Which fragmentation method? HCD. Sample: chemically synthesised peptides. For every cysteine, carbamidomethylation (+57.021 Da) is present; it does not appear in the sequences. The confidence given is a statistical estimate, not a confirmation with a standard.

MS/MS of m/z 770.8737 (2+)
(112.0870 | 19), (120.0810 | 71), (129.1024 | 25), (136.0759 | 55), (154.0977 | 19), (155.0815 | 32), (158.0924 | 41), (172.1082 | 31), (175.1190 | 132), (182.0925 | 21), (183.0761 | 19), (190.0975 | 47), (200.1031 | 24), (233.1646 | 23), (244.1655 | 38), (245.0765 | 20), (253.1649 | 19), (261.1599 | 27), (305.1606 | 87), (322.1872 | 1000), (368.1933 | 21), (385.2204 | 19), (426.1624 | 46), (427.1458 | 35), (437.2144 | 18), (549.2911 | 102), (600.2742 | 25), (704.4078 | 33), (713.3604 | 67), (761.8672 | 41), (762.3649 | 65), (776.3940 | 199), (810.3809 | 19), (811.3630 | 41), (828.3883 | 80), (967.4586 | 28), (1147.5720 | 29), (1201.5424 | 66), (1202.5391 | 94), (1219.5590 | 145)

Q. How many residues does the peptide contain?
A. Residue count: 12.

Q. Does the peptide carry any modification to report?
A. No modifications to list.

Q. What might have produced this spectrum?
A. QAEDIRDIYDFR
Confidence: 0.99

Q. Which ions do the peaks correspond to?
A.
* 112.0870 = imm R-NH3
* 120.0810 = imm F
* 136.0759 = imm Y
* 158.0924 = y1-NH3
* 172.1082 = a2
* 175.1190 = y1
* 182.0925 = b2-H2O
* 183.0761 = b2-NH3
* 200.1031 = b2
* 245.0765 = internal ED
* 305.1606 = y2-NH3
* 322.1872 = y2
* 385.2204 = internal DIR
* 426.1624 = b4-H2O
* 427.1458 = b4-NH3
* 437.2144 = y3
* 549.2911 = y8^2
* 600.2742 = y4
* 713.3604 = b6
* 761.8672 = prec-H2O^2
* 762.3649 = prec-NH3^2
* 810.3809 = b7-H2O
* 811.3630 = b7-NH3
* 828.3883 = b7
* 967.4586 = y7-NH3
* 1201.5424 = b10-H2O
* 1202.5391 = b10-NH3
* 1219.5590 = b10

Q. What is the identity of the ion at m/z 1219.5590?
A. The ion b10 gives the peak at m/z 1219.5590; it corresponds to the first 10 residues (QAEDIRDIYD), charge 1+.

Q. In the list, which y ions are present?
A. y1, y2, y3, y4 and y8.

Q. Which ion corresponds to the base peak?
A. It is y2 at m/z 322.1872: the last 2 residues (FR), charge 1+.

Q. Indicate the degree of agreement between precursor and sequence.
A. We calculate m/z 770.8732, so the error is +0.7 ppm.